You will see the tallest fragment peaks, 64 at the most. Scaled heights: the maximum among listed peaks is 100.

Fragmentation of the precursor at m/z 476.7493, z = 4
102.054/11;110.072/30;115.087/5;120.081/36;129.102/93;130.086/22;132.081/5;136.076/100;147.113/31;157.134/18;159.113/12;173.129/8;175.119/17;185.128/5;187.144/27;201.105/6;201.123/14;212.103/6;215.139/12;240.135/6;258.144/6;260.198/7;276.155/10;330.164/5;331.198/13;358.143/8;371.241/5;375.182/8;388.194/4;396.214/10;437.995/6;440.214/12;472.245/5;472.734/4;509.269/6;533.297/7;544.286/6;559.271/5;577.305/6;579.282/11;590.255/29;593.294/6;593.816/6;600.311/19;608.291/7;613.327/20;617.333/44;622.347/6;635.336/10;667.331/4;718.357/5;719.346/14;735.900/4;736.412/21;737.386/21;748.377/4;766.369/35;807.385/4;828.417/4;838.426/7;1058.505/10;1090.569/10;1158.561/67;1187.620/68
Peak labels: none made
Peptide candidates: unknown

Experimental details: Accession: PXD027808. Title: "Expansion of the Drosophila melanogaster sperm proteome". Species of origin: Drosophila melanogaster. Conditions of this sample: strain: w1118; material: sperm from seminal vesicles; time: 7 days old; medium: cornmeal medium. Proteins were proteolysed with trypsin. Which instrument? Q Exactive.